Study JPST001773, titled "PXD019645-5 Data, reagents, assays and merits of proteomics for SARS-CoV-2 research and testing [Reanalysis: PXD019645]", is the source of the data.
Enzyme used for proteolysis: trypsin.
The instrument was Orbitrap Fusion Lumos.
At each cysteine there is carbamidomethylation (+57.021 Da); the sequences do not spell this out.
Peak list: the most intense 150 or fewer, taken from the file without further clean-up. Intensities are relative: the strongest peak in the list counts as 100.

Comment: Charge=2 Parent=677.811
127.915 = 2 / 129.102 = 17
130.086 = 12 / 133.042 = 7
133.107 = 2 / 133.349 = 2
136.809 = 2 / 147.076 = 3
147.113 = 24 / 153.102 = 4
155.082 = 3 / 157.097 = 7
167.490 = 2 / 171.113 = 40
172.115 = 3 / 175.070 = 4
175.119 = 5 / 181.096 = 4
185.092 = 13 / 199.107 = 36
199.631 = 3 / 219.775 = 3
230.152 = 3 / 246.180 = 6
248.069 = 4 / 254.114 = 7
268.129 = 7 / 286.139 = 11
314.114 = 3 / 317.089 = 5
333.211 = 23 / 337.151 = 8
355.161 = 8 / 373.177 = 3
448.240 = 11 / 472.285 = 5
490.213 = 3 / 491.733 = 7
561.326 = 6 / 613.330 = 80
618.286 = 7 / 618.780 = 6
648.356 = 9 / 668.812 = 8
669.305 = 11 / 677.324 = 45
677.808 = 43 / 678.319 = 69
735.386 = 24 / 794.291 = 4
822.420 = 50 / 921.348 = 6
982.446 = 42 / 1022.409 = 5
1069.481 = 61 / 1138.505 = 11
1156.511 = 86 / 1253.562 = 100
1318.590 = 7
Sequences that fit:
* TPSSCSSSLDSVK | 0.99
Calculated monoisotopic mass: 1353.6082 Da
Share of listed intensity explained: 73%
Bonds covered: 12 of 12
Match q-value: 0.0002
Observed mass: 1353.607 Da
Fragment annotation: 129.10 (y(1)-H2O) | 130.09 (y(1)-NH3) | 133.04 (imm C(cam)) | 147.08 (internal SS-CO) | 147.11 (y(1)) | 157.10 (internal PS-CO) | 171.11 (a(2)) | 172.12 (a(2) M+1) | 175.07 (internal SS) | 181.10 (b(2)-H2O) | 185.09 (internal PS) | 199.11 (b(2)) | 246.18 (y(2)) | 248.07 (internal SC) | 268.13 (b(3)-H2O) | 286.14 (b(3)) | 333.21 (y(3)) | 355.16 (b(4)-H2O) | 448.24 (y(4)) | 491.73 (y(9) 2+) | 561.33 (y(5)) | 618.29 (y(12)-H2O 2+) | 618.78 (y(12)-NH3 2+) | 648.36 (y(6)) | 668.81 (prec-H2O 2+) | 669.31 (prec-NH3 2+) | 677.81 (prec 2+) | 735.39 (y(7)) | 794.29 (b(8)) | 822.42 (y(8)) | 982.45 (y(9)) | 1022.41 (b(10)) | 1069.48 (y(10)) | 1138.51 (y(11)-H2O) | 1156.51 (y(11)) | 1253.56 (y(12))